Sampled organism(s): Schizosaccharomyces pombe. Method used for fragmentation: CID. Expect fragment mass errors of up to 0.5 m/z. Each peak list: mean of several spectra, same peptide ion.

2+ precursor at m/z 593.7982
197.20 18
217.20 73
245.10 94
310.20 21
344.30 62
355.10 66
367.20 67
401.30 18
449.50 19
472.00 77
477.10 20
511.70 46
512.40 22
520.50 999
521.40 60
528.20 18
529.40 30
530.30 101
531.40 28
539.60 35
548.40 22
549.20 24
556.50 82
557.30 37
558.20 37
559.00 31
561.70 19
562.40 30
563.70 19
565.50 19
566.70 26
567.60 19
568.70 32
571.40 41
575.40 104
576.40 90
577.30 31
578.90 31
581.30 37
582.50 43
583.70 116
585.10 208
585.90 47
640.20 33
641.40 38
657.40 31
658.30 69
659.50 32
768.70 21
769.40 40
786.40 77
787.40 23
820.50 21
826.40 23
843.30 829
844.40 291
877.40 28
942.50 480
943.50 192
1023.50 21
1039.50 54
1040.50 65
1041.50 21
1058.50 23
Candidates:
1. FPVGQQYGYK (almost certain, 99%)
Mods: none | Elemental formula: C57H79N13O15 | Theoretical neutral mass: 1185.5819 Da | Share of listed intensity explained: 74% | Source protein: Mitochondrial oxaloacetate transport protein (oac1, Q9UTN1) | Species: Schizosaccharomyces pombe | Order taken from the database: none
Labelled peaks:
m/z 217.20: a2+
m/z 245.10: b2+
m/z 310.20: y2+
m/z 344.30: b3+
m/z 367.20: y3+
m/z 401.30: b4+
m/z 520.50: y9++
m/z 529.40: b5+
m/z 530.30: y4+
m/z 531.40: y4+ M+1
m/z 585.10: precursor-H2O++
m/z 641.40: y5-NH3+
m/z 657.40: b6+
m/z 658.30: y5+
m/z 769.40: y6-NH3+
m/z 786.40: y6+
m/z 787.40: y6+ M+1
m/z 820.50: b7+
m/z 826.40: y7-NH3+
m/z 843.30: y7+
m/z 844.40: y7+ M+1
m/z 877.40: b8+
m/z 942.50: y8+
m/z 943.50: y8+ M+1
m/z 1023.50: b9-NH3+
m/z 1039.50: y9+
m/z 1040.50: b9+
m/z 1041.50: b9+ M+1